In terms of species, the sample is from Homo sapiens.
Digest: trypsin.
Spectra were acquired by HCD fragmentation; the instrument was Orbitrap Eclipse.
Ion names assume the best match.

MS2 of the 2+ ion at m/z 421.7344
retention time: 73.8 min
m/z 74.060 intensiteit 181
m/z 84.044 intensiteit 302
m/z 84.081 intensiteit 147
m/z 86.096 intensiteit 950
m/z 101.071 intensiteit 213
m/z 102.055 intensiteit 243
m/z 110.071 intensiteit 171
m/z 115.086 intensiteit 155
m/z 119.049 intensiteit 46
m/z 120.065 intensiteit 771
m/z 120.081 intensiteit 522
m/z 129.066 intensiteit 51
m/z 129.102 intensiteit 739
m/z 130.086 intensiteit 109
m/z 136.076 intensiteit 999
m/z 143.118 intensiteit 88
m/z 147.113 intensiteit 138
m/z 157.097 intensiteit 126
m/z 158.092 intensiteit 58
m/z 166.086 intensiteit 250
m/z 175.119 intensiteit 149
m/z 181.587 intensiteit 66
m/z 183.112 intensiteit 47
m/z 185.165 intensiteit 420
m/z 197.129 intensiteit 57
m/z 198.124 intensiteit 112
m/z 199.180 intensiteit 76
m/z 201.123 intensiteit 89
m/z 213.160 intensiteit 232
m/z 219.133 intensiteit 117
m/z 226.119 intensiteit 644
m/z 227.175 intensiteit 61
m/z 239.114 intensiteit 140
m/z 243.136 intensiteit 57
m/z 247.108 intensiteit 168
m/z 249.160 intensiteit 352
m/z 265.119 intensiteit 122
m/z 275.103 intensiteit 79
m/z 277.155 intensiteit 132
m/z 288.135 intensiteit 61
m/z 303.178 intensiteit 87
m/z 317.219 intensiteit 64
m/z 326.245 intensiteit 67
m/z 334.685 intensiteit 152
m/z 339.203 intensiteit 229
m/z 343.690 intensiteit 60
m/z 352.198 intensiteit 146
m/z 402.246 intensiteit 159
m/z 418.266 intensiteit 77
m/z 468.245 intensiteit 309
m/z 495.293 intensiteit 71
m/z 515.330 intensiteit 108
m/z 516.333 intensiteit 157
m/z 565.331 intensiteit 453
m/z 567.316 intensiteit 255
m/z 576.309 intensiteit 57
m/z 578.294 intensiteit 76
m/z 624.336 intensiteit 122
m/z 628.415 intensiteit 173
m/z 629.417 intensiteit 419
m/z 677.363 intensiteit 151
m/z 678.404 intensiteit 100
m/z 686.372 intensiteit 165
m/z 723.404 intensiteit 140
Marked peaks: 120.065: y1 +T | 219.133: y2 +V | 686.372: y6 | 157.097: b2 +GV | 495.293: b5 +PQI | 624.336: b6 +E | 723.404: b7 +V | 102.055: y1-H2O | 201.123: y2-H2O | 129.102: a2 | 339.203: internal-PQI | 468.245: internal-PQIE | 567.316: internal-PQIEV | 74.060: immonium T | 84.044: immonium E-H2O | 86.096: immonium L/I | 101.071: immonium Q
Peptide matches:
#1 GVPQIEVT (prob. 0.90)
PTMs: none
Matched intensity: 38%
Bonds covered: 4 of 7
Observed mass: 841.454 Da
Specificity: one end was not made by the enzyme
Residues whose order the peaks leave open: G1-V2, P3-I5